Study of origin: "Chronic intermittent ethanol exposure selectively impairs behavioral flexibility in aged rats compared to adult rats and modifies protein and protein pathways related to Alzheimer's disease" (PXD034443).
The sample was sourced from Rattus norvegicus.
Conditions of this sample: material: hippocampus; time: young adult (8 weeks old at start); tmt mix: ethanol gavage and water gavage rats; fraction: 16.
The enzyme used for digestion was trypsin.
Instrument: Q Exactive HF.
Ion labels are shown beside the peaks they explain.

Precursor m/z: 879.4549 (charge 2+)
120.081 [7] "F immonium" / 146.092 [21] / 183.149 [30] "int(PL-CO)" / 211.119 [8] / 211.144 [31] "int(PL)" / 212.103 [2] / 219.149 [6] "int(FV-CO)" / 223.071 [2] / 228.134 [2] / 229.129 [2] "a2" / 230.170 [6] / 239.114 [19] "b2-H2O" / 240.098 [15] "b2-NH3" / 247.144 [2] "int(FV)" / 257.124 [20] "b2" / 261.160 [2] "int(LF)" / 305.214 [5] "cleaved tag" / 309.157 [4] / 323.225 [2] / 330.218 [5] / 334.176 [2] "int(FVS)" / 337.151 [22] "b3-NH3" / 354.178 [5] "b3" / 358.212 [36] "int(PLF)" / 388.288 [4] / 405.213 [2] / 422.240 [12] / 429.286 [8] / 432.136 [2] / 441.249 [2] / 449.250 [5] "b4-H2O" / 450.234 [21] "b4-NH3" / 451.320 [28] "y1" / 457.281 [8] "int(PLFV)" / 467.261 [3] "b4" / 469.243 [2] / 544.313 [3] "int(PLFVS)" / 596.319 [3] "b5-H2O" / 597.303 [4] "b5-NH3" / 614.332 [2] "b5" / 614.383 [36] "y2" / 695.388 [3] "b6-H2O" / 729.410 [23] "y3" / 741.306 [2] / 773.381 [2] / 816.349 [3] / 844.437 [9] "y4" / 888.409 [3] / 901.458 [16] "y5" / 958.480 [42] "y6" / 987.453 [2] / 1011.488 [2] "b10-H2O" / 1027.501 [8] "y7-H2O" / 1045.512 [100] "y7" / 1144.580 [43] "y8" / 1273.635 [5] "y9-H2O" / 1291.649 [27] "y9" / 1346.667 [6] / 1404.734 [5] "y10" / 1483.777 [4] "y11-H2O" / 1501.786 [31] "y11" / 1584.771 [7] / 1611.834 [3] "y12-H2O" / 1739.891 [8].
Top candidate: QQPLFVSGGDDYK[+304.2071]
Conf.: confident
Runners-up: none
Modified residues: a TMTpro tag on K13
Formula: C73[13C]7H121N17[15N]2O25
Precursor error: -0.2 ppm
Bond coverage: 11 of 12
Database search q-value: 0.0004
Neutral mass: 1756.895 Da